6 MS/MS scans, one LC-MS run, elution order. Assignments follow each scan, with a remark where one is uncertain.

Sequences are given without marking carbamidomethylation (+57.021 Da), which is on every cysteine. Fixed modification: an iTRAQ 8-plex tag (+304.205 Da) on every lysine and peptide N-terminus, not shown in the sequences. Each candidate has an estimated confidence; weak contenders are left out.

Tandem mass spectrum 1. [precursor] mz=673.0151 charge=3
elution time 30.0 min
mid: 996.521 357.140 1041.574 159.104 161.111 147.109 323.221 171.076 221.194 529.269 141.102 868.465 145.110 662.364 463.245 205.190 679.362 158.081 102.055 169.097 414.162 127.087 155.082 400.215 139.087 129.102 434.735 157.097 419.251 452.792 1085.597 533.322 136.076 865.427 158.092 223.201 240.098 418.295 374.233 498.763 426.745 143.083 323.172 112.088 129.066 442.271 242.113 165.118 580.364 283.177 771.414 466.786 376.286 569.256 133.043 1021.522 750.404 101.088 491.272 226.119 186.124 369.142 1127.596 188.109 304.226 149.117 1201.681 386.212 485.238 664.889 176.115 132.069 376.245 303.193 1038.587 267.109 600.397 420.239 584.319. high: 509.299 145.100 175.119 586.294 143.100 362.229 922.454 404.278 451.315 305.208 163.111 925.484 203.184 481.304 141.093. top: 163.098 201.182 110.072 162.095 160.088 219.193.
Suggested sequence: VEEHEETFEEK isolated at M+3
Probability: 0.45
Annotated peaks: 102.055 Imm-E; 110.072 Imm-H; 376.286 a1; 400.215 b4++; 404.278 b1; 451.315 y1; 529.269 b6++; 533.322 b2; 580.364 y2; 662.364 b3

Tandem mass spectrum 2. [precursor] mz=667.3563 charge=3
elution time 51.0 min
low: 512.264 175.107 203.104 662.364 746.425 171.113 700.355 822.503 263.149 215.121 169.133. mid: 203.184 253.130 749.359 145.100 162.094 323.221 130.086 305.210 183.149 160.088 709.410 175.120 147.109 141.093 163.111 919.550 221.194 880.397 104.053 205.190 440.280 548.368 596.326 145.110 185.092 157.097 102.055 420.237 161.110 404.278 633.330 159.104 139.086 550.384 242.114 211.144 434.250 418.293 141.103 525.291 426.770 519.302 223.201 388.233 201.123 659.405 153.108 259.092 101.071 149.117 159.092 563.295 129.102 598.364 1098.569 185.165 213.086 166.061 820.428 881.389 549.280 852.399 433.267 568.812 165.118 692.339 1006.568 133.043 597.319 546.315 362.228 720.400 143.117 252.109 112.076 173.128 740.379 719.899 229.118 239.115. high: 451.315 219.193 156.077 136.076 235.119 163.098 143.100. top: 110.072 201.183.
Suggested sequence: EEEGMLSPILAHGGVR isolated at M+1
Probability: 0.99
Theoretical neutral mass: 1998.0511 Da
Matched intensity: 23%
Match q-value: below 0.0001
Protein match: AP-1 complex subunit mu-1 (AP1M1, Q9BXS5)
Protein positions: 41-56
Annotated peaks: 102.055 Imm-E; 104.053 Imm-M; 110.072 Imm-H; 175.120 y1; 252.109 internal HGG; 263.149 y5++; 305.210 tag ion; 388.233 y4; 434.250 b1; 525.291 y5; 563.295 b2; 596.326 y6; 692.339 b3; 709.410 y7; 749.359 b4; 822.503 y8; 880.397 b5; 919.550 y9; 1006.568 y10

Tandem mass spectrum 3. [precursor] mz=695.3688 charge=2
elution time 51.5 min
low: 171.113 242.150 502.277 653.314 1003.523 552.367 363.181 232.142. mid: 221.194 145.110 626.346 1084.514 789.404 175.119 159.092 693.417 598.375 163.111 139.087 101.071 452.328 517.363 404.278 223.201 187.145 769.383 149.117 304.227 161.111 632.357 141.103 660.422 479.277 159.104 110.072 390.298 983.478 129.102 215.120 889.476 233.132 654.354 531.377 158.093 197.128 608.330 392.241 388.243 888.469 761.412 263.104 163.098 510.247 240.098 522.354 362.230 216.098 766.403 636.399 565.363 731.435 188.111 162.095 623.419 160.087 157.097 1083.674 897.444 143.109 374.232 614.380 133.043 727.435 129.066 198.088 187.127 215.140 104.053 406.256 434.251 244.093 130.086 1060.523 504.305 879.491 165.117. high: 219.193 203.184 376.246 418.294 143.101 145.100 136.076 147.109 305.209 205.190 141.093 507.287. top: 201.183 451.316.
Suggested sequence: TSCLLFMGR isolated at M+1
Probability: 0.90
Theoretical neutral mass: 1387.7259 Da
Matched intensity: 6%
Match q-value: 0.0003
Protein match: Heparin cofactor 2 (SERPIND1, P05546)
Protein positions: 484-492
Annotated peaks: 104.053 Imm-M; 133.043 Imm-C(cam); 158.093 y1-NH3; 175.119 y1; 232.142 y2; 363.181 y3; 406.256 b1; 510.247 y4; 653.314 b3; 766.403 b4; 879.491 b5; 983.478 y8

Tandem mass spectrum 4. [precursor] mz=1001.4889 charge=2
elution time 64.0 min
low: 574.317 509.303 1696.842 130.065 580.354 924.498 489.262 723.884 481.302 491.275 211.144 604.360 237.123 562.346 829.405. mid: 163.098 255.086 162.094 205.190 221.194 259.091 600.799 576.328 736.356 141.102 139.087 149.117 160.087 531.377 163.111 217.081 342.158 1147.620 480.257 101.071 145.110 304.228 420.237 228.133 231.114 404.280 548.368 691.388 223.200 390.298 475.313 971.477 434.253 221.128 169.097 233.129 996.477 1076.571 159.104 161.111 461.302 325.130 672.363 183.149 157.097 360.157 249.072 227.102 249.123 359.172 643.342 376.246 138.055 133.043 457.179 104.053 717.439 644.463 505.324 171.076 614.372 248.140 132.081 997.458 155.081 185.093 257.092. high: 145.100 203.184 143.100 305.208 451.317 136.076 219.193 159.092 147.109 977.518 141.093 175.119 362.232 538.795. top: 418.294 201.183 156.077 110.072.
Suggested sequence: IGTDGTQVAMVQFTDD
Probability: 0.70
Annotated peaks: 101.071 Imm-Q; 104.053 Imm-M; 249.072 y2; 305.208 tag ion; 390.298 a1; 418.294 b1; 475.313 b2; 548.368 a3; 691.388 b4; 977.518 b7; 1076.571 b8; 1147.620 b9

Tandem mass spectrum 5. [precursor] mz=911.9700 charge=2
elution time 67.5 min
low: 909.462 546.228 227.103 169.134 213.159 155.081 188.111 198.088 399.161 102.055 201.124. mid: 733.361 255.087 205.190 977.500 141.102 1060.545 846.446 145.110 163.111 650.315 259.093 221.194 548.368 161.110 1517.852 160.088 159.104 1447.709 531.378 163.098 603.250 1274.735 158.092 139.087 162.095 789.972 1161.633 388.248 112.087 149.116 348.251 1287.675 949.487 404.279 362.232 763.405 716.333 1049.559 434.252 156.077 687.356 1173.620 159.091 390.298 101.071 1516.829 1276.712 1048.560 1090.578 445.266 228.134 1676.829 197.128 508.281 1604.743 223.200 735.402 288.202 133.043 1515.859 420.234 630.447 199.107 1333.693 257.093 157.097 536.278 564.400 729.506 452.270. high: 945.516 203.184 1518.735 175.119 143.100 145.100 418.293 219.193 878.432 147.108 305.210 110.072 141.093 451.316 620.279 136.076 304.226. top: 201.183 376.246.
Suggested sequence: ACNLDVILGFD[-18.0106]GSR
Probability: 0.75
Runners-up: ACNLDVILGFDGS[-18.0106]R, 0.10
The peaks do not settle the modification site.
Protein match: Collagen alpha-3(VI) chain (COL6A3, P12111)
Protein positions: 1834-1847
Annotated peaks for the first candidate: 112.087 Imm-R-NH3; 133.043 Imm-C(cam); 158.092 y1-NH3; 175.119 y1; 305.210 tag ion; 348.251 a1; 376.246 b1; 399.161 y4-NH3; 508.281 a2; 536.278 b2; 546.228 y5-NH3; 603.250 y6-NH3; 620.279 y6; 650.315 b3; 716.333 y7-NH3; 733.361 y7; 763.405 b4; 846.446 y8; 878.432 b5; 945.516 y9; 977.500 b6; 1060.545 y10; 1090.578 b7; 1173.620 y11; 1287.675 y12; 1447.709 y13

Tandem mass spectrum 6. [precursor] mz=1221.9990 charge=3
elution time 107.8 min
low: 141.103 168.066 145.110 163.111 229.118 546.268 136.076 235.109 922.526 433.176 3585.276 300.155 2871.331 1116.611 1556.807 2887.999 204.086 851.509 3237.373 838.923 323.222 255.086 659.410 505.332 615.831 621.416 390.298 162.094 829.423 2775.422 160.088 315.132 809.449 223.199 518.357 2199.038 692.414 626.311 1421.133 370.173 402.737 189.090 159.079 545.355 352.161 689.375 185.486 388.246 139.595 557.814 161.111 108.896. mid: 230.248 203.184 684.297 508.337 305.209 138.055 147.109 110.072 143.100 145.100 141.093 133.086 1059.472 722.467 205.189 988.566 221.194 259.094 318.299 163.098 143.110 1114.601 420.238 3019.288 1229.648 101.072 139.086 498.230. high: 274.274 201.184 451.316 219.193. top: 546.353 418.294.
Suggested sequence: IQPGSQQADFLDALIVSMDVIQHETIGK isolated at M+2
Probability: 0.90
Theoretical neutral mass: 3660.9647 Da
Matched intensity: 37%
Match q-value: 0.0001
Protein match: X-ray repair cross-complementing protein 5 (XRCC5, P13010)
Protein positions: 98-125
Annotated peaks: 101.072 Imm-Q; 110.072 Imm-H; 300.155 internal LDA; 305.209 tag ion; 370.173 internal QPGS; 390.298 a1; 418.294 b1; 433.176 internal VSMD; 451.316 y1; 498.230 internal PGSQQ; 508.337 y2; 518.357 a2; 546.353 b2; 621.416 y3; 722.467 y4; 851.509 y5; 988.566 y6; 1114.601 b8

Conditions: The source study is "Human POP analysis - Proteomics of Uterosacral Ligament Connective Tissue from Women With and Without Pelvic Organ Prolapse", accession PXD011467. The sample under study is from Homo sapiens. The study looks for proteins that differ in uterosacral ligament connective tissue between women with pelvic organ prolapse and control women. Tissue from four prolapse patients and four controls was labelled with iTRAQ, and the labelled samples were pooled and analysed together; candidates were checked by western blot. Sample conditions: material: uterosacral ligament connective tissue. The peptides come from proteins digested with trypsin. Instrument used: Q Exactive.